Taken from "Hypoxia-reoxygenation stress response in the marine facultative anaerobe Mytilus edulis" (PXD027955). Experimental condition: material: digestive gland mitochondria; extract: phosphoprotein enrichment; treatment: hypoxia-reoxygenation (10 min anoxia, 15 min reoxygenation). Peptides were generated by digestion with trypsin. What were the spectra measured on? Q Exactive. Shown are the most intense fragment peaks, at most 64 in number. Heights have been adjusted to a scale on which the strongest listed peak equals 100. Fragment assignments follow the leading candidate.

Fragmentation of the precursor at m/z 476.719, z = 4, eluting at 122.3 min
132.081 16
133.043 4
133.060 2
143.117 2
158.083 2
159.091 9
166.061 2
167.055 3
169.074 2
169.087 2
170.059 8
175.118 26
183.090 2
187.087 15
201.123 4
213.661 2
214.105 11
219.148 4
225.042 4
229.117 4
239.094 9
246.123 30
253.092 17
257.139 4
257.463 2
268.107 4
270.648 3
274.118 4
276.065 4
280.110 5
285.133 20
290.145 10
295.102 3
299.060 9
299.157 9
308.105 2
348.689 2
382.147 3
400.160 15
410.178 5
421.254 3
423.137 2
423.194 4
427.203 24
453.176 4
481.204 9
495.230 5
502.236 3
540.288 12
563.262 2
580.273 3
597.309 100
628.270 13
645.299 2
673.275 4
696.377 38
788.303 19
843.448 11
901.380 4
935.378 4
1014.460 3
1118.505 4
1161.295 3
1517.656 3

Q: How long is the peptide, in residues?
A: Length: 15 residues.

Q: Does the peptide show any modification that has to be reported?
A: Yes: carbamidomethylation on C8.

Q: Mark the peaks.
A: y1 at 175.118; y2 at 290.145; y3 at 427.203; y3^2+ at 214.105; y4 at 540.288; y4^2+ at 270.648; y5 at 597.309; y5^2+ at 299.157; y6 at 696.377; y6^2+ at 348.689; y7 at 843.448; y8^2+ at 502.236; y9 at 1118.505; y12^3+ at 495.230; b2 at 274.118; b5 at 673.275; b7 at 901.380; y3-NH3 at 410.178; a2 at 246.123; int DI-CO at 201.123; int DI at 229.117; int HD at 253.092; int FH-CO at 257.139; int DC[Carbamidomethyl] at 276.065; int C[Carbamidomethyl]F-CO at 280.110; int FH at 285.133; int C[Carbamidomethyl]F at 308.105; int FHD at 400.160; int GLHD at 423.194; int HDID at 481.204; immonium C(cam) at 133.043; immonium W at 159.091

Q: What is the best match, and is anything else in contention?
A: SWFHDIDC[Carbamidomethyl]FVGLHDR (near certain, 99%)

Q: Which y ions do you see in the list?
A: y1, y2, y3, y4, y5, y6, y7, y8, y9 and y12.

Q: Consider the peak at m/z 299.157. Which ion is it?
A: The signal at m/z 299.157 is annotated y5^2+: the last 5 residues (GLHDR), charge 2+.

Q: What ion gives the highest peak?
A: The ion y5 gives the peak at m/z 597.309; it corresponds to the last 5 residues (GLHDR), charge 1+.